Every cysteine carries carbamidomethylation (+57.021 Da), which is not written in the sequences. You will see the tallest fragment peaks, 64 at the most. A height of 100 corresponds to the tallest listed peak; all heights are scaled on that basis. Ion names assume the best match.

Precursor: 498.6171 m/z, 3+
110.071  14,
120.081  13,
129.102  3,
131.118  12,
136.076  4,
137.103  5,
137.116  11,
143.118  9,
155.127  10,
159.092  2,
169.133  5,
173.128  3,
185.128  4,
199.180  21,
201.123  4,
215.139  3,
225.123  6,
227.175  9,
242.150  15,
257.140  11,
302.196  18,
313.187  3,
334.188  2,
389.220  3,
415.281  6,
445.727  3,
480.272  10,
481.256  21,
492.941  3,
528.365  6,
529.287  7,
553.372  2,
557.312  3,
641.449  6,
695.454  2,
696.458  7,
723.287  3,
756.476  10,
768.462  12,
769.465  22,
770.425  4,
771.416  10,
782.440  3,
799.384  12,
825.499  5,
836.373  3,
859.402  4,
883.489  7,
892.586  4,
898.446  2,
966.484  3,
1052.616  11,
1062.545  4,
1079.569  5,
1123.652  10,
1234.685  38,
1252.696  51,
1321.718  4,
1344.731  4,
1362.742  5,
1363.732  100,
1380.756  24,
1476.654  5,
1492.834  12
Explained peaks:
y1	155.127
y2	302.196
y3	415.281
y4	528.365
y5	641.449
y6	756.476
y7	892.586
y8	1052.616
y9	1123.652
y10	1252.696
y11	1380.756
b2	242.150
b8	966.484
b9	1079.569
y1-H2O	137.116
y10-H2O	1234.685
y11-H2O	1362.742
y11-NH3	1363.732
b2-NH3	225.123
b7-NH3	836.373
b9-NH3	1062.545
b11-H2O	1321.718
parent-NH3^3	492.941
internal-IL-CO	199.180
internal-IL	227.175
immonium F	120.081
Possible sequences:
1. LQEACK(+8.01)DILLFK(+8.01) - 99%
Error: +0.0 ppm; Share of listed intensity explained: 62%; Cleavages seen: 11 of 11; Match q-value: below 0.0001; Precursor neutral mass: 1492.829 Da; Order not shown by the fragments: none

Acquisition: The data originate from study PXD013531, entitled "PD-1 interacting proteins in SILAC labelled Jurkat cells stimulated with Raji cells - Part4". The origin of the sample is Homo sapiens. Sample conditions: strain: Jurkat T cells with heavy-labelled Raji B cells; material: PD-1-OST affinity-purified complexes from cell lysate; extract: Strep-Tactin affinity purification. The protease used was trypsin. Measurements were performed with Orbitrap Fusion Lumos as the instrument. Fragment peaks have been charge-reduced to 1+ wherever their charge could be determined.